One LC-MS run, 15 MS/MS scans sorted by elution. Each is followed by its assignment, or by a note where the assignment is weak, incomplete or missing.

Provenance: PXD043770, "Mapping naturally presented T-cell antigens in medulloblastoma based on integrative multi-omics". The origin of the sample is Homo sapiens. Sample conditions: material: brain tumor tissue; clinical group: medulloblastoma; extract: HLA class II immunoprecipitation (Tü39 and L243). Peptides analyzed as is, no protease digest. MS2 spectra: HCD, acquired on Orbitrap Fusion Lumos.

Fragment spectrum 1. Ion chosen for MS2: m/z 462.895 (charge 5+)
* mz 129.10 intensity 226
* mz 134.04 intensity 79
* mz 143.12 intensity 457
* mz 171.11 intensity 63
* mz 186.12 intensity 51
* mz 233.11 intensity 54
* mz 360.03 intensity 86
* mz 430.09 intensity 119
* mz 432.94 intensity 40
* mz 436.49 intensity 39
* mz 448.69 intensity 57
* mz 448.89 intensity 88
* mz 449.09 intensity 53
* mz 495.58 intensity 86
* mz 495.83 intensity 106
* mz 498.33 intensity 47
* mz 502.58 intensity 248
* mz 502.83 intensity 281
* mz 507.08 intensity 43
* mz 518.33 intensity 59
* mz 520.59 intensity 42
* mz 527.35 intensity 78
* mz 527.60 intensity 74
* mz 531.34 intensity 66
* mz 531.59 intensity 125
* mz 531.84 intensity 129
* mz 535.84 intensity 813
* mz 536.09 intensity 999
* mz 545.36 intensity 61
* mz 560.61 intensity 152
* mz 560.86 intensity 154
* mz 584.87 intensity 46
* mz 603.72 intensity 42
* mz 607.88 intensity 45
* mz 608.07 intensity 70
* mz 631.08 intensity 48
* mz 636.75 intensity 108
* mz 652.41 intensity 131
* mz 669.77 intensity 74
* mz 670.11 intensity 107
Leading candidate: AVGKNKRLTKGGKKGAKKKVVD (0.60)
Precursor neutral mass: 2309.439 Da
Peak assignments: 134.04 = y1; 143.12 = a2; 171.11 = b2; 233.11 = y2; 448.69 = y21 5+; 448.89 = y21 5+ M+1; 449.09 = y21 5+ M+2; 607.88 = y12 2+; 652.41 = y18 3+

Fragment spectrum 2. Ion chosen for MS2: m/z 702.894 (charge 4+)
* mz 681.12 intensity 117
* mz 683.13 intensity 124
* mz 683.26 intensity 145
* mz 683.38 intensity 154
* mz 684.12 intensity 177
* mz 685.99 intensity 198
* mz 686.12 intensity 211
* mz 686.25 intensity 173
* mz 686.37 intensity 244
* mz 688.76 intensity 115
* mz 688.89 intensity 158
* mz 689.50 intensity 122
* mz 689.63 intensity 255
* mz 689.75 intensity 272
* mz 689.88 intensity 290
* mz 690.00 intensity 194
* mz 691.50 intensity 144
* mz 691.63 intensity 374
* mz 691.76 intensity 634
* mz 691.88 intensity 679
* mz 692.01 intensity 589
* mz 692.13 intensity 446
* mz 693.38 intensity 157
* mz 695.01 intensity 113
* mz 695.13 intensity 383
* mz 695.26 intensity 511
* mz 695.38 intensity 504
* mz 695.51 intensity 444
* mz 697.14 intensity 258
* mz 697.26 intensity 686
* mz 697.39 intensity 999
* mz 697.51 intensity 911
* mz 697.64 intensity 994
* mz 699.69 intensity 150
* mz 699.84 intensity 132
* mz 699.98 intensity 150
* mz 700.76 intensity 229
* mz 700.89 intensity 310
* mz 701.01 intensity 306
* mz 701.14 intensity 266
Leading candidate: unassigned
Precursor neutral mass: 2807.547 Da

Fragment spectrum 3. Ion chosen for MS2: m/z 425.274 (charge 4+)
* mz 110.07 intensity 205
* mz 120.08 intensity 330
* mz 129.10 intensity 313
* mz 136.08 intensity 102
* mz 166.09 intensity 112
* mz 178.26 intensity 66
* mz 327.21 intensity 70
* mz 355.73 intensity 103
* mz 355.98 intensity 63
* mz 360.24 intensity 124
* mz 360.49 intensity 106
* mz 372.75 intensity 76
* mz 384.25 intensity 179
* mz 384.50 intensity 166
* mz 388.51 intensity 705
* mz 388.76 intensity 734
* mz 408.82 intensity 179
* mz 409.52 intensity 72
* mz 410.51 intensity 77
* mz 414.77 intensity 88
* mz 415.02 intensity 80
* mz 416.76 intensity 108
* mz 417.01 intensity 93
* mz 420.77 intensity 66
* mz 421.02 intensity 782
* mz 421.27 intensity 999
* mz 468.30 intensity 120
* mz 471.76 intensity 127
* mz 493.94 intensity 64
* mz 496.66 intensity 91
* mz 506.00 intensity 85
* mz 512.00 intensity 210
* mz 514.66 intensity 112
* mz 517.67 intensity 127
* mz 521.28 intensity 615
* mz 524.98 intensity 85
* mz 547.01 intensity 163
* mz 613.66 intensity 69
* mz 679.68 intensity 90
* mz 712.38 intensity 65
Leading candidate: unknown
Precursor neutral mass: 1697.067 Da

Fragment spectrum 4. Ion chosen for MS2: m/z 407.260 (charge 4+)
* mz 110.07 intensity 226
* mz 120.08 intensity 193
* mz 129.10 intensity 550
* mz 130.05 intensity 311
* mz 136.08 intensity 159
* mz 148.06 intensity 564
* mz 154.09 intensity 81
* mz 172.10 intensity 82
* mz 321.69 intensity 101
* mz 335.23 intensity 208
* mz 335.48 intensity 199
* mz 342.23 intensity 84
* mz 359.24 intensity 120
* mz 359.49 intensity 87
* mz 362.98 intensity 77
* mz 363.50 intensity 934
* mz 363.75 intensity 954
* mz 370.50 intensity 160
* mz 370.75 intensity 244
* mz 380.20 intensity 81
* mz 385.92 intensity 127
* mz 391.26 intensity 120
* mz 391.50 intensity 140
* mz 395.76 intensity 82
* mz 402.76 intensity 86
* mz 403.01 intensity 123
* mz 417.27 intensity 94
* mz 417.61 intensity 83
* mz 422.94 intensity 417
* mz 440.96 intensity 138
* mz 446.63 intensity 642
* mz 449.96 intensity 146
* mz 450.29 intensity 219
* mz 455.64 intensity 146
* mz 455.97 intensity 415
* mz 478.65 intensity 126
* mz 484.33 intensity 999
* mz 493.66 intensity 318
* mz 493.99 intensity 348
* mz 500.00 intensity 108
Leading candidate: RSRIEVLKRKVIE (0.90)
PTMs: none
Calculated mass: 1625.0101 Da
Cleavages seen: 4 of 12
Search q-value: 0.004
Precursor neutral mass: 1625.011 Da
Order taken from the database: R1-E5, V6-K10
Peak assignments: 130.05 = y1-H2O; 148.06 = y1; 321.69 = b5 2+; 402.76 = p-H2O 4+; 403.01 = p-NH3 4+; 422.94 = b10 3+; 455.97 = b11 3+; 493.66 = b12 3+; 493.99 = b12 3+ M+1

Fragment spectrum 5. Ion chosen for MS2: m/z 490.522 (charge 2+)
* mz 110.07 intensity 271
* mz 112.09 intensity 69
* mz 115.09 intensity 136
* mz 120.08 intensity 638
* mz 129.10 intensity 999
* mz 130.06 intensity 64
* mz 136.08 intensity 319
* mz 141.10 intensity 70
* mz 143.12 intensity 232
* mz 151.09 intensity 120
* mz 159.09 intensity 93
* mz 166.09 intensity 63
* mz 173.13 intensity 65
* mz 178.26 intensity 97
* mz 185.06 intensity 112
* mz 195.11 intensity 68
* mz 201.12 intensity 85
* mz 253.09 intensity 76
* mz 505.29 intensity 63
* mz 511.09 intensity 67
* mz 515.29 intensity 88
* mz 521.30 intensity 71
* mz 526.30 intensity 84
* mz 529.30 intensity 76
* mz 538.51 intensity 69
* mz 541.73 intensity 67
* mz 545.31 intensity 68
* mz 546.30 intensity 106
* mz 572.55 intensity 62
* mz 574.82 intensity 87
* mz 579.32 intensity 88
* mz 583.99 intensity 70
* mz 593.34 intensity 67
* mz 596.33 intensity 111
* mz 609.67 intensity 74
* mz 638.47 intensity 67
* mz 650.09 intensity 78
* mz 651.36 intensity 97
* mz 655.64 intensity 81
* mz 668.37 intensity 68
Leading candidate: no confident match
Precursor neutral mass: 979.029 Da

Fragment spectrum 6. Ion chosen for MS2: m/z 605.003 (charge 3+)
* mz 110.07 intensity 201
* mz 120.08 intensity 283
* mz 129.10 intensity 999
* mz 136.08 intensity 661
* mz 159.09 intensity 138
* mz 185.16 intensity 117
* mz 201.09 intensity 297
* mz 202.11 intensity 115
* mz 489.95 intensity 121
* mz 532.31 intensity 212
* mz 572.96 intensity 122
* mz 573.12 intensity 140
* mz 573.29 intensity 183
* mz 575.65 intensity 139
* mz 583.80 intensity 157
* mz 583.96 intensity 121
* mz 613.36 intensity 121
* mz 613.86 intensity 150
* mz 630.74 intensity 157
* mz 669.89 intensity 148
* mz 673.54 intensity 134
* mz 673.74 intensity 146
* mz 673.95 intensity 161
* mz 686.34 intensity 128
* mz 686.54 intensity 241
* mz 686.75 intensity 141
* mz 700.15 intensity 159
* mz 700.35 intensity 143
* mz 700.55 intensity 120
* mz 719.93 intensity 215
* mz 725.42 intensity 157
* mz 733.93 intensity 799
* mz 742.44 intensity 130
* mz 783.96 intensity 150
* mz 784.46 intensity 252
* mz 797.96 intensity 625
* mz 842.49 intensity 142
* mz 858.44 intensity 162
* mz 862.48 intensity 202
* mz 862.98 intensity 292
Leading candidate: KDRIISEINRLQQEA (0.99)
PTMs: none
Calculated mass: 1811.9854 Da
Cleavages seen: 7 of 14
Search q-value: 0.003
Precursor neutral mass: 1811.987 Da
Order taken from the database: K1-E7, N9-R10
Peak assignments: 201.09 = y2-H2O; 613.36 = b10 2+; 613.86 = b10 2+ M+1; 669.89 = b11 2+; 725.42 = b12-NH3 2+; 733.93 = b12 2+; 797.96 = b13 2+; 842.49 = b7; 858.44 = y7; 862.48 = b14 2+; 862.98 = b14 2+ M+1

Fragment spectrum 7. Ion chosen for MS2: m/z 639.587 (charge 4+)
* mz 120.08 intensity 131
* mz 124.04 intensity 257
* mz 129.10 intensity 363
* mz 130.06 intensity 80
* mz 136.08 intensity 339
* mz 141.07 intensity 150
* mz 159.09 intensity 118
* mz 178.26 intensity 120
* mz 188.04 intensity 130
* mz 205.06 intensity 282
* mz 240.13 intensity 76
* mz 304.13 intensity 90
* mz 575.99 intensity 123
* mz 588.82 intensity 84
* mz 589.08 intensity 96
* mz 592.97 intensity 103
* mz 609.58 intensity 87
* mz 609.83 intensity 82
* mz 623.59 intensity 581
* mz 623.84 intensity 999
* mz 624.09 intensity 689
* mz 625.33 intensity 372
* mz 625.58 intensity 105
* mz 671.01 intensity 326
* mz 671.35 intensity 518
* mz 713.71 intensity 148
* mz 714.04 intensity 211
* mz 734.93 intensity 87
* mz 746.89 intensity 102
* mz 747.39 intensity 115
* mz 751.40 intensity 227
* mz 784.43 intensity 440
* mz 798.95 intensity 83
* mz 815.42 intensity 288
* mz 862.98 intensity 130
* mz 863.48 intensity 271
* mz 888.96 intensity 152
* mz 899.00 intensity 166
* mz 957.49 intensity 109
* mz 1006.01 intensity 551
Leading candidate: GM[Oxidation]VLKPHFHKDWQRRVATWF (0.90)
PTMs: oxidation on M2
Calculated mass: 2554.3168 Da
Cleavages seen: 8 of 19
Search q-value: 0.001
Precursor neutral mass: 2554.319 Da
Order taken from the database: G1-M2, H7-F8, H9-D11, W12-R14, R15-F20
Peak assignments: 120.08 = immonium F; 141.07 = b2-CH4SO; 159.09 = immonium W; 205.06 = b2; 240.13 = b3-CH4SO; 304.13 = b3; 592.97 = b14 3+; 623.59 = p-CH4SO 4+; 623.84 = p-CH4SO 4+ M+1; 624.09 = p-CH4SO 4+ M+2; 625.33 = y9 2+; 671.01 = y15 3+; 671.35 = y15 3+ M+1; 713.71 = y16 3+; 714.04 = y16 3+ M+1; 751.40 = y17 3+; 784.43 = y18 3+; 815.42 = y12 2+; 888.96 = b14 2+; 957.49 = y14 2+; 1006.01 = y15 2+

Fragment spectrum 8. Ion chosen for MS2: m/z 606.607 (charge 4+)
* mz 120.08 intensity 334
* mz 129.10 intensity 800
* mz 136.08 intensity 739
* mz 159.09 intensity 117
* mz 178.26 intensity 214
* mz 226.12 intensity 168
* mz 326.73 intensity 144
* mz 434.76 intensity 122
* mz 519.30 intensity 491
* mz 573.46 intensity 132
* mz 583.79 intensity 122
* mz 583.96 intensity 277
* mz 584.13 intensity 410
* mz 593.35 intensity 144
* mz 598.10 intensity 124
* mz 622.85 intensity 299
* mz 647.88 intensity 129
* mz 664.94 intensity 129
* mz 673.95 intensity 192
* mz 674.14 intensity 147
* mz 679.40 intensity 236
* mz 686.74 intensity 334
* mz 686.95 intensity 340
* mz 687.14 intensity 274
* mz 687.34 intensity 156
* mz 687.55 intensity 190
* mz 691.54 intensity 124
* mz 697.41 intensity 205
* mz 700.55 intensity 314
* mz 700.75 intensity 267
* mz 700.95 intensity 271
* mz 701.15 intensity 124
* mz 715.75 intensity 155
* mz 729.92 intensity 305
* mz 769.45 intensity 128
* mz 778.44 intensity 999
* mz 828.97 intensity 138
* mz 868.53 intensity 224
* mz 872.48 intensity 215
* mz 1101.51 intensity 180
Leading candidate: KKVPQVSTPTLVEVSRNLGKVGS (0.90)
PTMs: none
Calculated mass: 2422.3908 Da
Cleavages seen: 7 of 22
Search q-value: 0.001
Precursor neutral mass: 2422.399 Da
Order taken from the database: V3-V6, V12-S23
Peak assignments: 129.10 = b2 2+; 434.76 = b8 2+; 519.30 = y15 3+; 622.85 = y12 2+; 679.40 = y13 2+; 729.92 = y14 2+; 769.45 = y15-H2O 2+; 778.44 = y15 2+; 828.97 = y16 2+; 868.53 = b8; 872.48 = y17 2+

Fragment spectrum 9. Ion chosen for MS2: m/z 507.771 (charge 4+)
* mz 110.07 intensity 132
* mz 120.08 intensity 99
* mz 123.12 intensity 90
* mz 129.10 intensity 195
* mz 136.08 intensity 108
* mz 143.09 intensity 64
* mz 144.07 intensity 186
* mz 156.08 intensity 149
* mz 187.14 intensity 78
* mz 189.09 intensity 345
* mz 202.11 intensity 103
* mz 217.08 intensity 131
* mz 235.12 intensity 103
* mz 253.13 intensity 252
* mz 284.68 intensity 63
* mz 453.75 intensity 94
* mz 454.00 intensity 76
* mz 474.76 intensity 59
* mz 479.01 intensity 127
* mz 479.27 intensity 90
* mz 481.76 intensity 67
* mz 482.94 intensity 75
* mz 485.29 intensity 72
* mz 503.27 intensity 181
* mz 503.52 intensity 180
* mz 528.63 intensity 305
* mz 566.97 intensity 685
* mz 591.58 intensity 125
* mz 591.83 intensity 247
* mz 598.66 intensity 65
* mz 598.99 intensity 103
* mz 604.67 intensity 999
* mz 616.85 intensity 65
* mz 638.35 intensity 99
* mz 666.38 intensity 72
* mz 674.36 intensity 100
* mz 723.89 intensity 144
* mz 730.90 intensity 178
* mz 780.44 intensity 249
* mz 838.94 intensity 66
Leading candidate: DTLDHIRALDRLQEVPH (0.95)
PTMs: none
Calculated mass: 2027.0548 Da
Cleavages seen: 8 of 16
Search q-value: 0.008
Precursor neutral mass: 2027.055 Da
Order taken from the database: I6-E14
Peak assignments: 110.07 = immonium H; 156.08 = y1; 189.09 = a2; 217.08 = b2; 235.12 = y2-H2O; 253.13 = y2; 453.75 = y15 4+; 454.00 = y15 4+ M+1; 479.01 = y16 4+; 479.27 = y16 4+ M+1; 482.94 = y12 3+; 503.27 = p-H2O 4+; 503.52 = p-NH3 4+; 528.63 = y13 3+; 566.97 = y14 3+; 604.67 = y15 3+; 638.35 = y16 3+; 838.94 = b14 2+

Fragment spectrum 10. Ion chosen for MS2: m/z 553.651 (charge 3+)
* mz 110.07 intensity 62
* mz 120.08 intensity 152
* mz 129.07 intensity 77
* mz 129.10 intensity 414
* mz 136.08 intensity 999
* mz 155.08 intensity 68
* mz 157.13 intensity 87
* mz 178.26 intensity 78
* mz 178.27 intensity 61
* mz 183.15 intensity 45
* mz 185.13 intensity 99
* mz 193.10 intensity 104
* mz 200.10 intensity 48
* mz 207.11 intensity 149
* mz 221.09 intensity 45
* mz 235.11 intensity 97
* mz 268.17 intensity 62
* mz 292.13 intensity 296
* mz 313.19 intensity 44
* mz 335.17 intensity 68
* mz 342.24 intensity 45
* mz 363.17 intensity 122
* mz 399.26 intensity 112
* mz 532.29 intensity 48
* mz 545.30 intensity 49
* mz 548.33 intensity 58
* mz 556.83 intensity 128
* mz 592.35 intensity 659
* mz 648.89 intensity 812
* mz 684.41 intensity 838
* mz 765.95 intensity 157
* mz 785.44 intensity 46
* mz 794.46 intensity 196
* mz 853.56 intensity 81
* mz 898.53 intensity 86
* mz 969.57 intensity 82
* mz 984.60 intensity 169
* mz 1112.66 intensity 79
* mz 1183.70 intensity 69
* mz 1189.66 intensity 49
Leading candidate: AGYALAQMGRLKGPLL (0.99)
PTMs: none
Calculated mass: 1657.9338 Da
Cleavages seen: 10 of 15
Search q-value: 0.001
Precursor neutral mass: 1657.931 Da
Order taken from the database: G9-K12, P14-L16
Peak assignments: 129.07 = b2; 136.08 = immonium Y; 155.08 = int. GP; 157.13 = int. AL-CO; 185.13 = int. AL; 193.10 = int. GY-CO; 200.10 = int. AQ; 207.11 = int. YA-CO; 221.09 = int. GY; 235.11 = int. YA; 268.17 = int. GPL; 292.13 = b3; 313.19 = int. LAQ; 335.17 = a4; 342.24 = y3; 363.17 = b4; 399.26 = y4; 548.33 = y10-NH3 2+; 556.83 = y10 2+; 592.35 = y11 2+; 648.89 = y12 2+; 684.41 = y13 2+; 765.95 = y14 2+; 794.46 = y15 2+; 853.56 = y8; 984.60 = y9; 1112.66 = y10; 1183.70 = y11

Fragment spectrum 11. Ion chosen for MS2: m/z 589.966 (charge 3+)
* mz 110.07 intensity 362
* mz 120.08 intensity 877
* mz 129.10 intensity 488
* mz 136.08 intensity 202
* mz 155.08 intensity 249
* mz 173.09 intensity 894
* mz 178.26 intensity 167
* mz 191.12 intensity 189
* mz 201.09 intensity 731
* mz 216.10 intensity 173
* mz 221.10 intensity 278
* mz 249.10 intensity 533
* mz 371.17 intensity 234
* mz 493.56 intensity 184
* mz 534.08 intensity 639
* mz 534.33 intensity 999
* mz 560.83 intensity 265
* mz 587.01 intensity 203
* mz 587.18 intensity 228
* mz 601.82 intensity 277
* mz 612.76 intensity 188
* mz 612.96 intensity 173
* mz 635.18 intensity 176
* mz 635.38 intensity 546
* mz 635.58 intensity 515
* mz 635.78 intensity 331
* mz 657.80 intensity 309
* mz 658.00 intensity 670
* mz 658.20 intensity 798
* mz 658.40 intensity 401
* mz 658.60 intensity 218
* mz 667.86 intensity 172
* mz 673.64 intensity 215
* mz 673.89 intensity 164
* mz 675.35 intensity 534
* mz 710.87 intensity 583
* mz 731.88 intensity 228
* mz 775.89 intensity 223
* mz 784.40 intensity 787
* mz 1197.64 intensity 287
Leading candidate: AEFAFSLYRQLAHQS (0.90)
PTMs: none
Calculated mass: 1766.8740 Da
Cleavages seen: 5 of 14
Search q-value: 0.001
Precursor neutral mass: 1766.876 Da
Order taken from the database: A1-E2, S6-A12, H13-S15
Peak assignments: 110.07 = immonium H; 120.08 = immonium F; 136.08 = immonium Y; 173.09 = a2; 201.09 = b2; 216.10 = y2-H2O; 371.17 = y3; 601.82 = y10 2+; 675.35 = y11 2+; 710.87 = y12 2+; 775.89 = y13-NH3 2+; 784.40 = y13 2+

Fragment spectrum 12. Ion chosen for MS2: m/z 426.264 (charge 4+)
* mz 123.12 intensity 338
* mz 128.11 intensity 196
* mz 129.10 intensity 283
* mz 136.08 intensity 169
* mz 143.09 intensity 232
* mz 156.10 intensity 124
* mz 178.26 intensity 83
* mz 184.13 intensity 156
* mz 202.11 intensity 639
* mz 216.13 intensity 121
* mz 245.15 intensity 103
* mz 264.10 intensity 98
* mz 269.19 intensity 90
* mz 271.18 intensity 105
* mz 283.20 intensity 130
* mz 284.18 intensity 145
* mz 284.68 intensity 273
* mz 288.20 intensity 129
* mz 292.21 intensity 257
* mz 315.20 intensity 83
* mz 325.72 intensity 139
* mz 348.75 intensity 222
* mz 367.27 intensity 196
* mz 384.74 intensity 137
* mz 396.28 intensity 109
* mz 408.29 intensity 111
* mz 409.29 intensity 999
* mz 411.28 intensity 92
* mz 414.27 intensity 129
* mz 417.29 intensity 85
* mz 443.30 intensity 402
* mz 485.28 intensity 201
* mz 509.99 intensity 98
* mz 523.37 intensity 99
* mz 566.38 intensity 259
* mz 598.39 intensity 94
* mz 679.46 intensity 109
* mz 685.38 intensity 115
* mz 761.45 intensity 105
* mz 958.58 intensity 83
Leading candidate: VSKVIAYLKRLVNAAG (0.90)
PTMs: none
Calculated mass: 1701.0301 Da
Cleavages seen: 4 of 15
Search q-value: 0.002
Precursor neutral mass: 1701.027 Da
Order taken from the database: V1-K3, I5-A6, L8-G16
Peak assignments: 136.08 = immonium Y; 315.20 = b3; 414.27 = b4; 598.39 = b6; 761.45 = b7

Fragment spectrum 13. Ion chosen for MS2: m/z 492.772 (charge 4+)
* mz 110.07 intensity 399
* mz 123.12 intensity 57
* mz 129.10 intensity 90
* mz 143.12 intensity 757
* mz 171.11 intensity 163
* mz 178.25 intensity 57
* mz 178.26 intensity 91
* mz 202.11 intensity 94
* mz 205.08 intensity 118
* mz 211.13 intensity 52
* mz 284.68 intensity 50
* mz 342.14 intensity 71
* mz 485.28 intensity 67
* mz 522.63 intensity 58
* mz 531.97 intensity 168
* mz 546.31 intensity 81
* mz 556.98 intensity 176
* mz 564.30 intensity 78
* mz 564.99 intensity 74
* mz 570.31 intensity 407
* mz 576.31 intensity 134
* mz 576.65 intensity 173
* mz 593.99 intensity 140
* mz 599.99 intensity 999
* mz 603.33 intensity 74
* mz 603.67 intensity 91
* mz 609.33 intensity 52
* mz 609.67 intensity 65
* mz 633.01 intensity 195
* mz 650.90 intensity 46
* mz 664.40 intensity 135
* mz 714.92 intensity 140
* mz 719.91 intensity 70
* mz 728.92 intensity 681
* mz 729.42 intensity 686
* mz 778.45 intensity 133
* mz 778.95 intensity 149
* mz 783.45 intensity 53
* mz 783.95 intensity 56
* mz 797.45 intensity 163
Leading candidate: AVEYIRALQRLLAEHDA (0.90)
PTMs: none
Calculated mass: 1967.0589 Da
Cleavages seen: 5 of 16
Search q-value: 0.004
Precursor neutral mass: 1967.059 Da
Order taken from the database: Y4-E14, D16-A17
Peak assignments: 110.07 = immonium H; 143.12 = a2; 171.11 = b2; 205.08 = y2; 342.14 = y3; 556.98 = y14 3+; 599.99 = y15 3+; 633.01 = y16 3+

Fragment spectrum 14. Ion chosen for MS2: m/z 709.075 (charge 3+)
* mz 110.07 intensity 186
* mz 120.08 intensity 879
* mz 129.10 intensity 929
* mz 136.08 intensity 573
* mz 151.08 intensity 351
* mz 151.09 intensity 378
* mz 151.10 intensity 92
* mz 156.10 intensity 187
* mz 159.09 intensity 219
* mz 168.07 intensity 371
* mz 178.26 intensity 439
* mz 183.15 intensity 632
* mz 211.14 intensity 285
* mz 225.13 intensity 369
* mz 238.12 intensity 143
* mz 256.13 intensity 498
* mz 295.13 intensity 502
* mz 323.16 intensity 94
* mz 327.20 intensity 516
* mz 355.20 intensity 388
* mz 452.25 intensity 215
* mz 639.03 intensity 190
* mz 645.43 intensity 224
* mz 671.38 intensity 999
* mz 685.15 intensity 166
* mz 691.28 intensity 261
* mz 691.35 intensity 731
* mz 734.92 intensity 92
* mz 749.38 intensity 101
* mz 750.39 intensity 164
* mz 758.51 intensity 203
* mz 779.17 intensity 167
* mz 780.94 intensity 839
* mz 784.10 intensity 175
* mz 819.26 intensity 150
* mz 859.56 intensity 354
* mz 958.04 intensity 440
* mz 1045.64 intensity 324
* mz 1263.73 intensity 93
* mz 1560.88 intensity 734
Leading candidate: LPPSAVPAEFAWTIKLTGVK (0.90)
PTMs: none
Calculated mass: 2124.1983 Da
Cleavages seen: 8 of 19
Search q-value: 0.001
Precursor neutral mass: 2124.203 Da
Order taken from the database: P3-V6, P7-E9, F10-A11, K15-K20
Peak assignments: 120.08 = immonium F; 129.10 = y1-H2O; 159.09 = immonium W; 183.15 = a2; 211.14 = b2; 238.12 = int. PSA-H2O; 256.13 = int. PSA; 355.20 = int. PSAV; 452.25 = int. PPSAV; 639.03 = y18 3+; 645.43 = y6; 671.38 = y19 3+; 758.51 = y7; 780.94 = y14 2+; 859.56 = y8; 958.04 = y18 2+; 1045.64 = y9; 1263.73 = y11; 1560.88 = y14

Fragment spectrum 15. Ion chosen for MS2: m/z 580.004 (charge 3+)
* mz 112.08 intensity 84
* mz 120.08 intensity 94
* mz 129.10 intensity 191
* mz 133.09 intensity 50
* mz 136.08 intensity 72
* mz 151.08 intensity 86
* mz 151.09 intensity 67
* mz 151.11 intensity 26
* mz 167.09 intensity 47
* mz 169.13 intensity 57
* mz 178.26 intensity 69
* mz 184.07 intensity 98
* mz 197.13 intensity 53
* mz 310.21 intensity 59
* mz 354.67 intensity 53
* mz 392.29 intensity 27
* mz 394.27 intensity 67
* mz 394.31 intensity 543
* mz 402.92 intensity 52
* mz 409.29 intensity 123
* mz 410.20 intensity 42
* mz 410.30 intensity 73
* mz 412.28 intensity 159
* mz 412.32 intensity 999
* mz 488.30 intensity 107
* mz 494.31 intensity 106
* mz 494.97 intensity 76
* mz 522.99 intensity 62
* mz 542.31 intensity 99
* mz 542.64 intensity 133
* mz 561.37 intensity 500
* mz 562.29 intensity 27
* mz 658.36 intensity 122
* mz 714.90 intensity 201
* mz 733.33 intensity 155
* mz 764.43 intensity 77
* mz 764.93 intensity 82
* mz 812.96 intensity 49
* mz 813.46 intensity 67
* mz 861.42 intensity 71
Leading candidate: LPVILDIIKGEMSRPG (0.90)
PTMs: none
Calculated mass: 1736.9859 Da
Cleavages seen: 6 of 15
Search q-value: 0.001
Precursor neutral mass: 1736.990 Da
Order taken from the database: L5-I8, G10-G16
Peak assignments: 310.21 = b3; 542.31 = y15 3+; 542.64 = y15 3+ M+1; 658.36 = y12 2+; 714.90 = y13 2+; 733.33 = y7; 764.43 = y14 2+; 764.93 = y14 2+ M+1; 812.96 = y15 2+; 813.46 = y15 2+ M+1; 861.42 = y8